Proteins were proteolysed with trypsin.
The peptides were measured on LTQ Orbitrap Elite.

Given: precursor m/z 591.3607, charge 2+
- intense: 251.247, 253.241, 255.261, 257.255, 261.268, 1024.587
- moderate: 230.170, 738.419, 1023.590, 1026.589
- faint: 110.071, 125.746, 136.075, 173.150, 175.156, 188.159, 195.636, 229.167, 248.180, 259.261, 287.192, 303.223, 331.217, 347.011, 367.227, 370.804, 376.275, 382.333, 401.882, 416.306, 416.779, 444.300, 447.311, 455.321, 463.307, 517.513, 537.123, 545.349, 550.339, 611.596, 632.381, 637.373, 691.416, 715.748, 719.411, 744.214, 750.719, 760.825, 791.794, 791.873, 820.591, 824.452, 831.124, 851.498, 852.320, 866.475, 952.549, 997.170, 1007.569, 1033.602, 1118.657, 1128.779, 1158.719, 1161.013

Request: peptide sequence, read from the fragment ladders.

Precursor record: m/z 591.3607 | charge 2+ | neutral mass 1180.707 Da.

The y-ion series, read from the C-terminus, with a start of 19.018 (water plus a proton):
y1 376.275: +357.257 = K(+229.16)
y2 463.307: +87.032 = S
y3 550.339: +87.032 = S
y4 637.373: +87.034 = S
y5 738.419: +101.046 = T
y6 851.498: +113.079 = L/I
Between the last y ion and the whole peptide (MH+): 330.22 = T with the terminal +229.16

b-ion ladder, read starting at the N-terminus, from a single proton (1.007):
b1 331.217: +330.210 = T with the terminal +229.16
b2 444.300: +113.083 = L/I
b3 545.349: +101.049 = T
b4 632.381: +87.032 = S
b5 719.411: +87.030 = S
Going from the last b ion to the whole peptide (MH+ minus water): 444.29 = a gap, perhaps K(+229.16) + S

We match the spectrum to (+229.16)-TLTSSSK(+229.16), calculated mass 1180.707 Da. The mass differences alone cannot distinguish L from I.

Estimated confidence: confident, 99%
Identified fragments:
  230.170 intact tag
  303.223 a1
  331.217 b1
  376.275 y1
  416.306 a2
  444.300 b2
  463.307 y2
  545.349 b3
  550.339 y3
  632.381 b4
  637.373 y4
  691.416 a5
  719.411 b5
  738.419 y5
  851.498 y6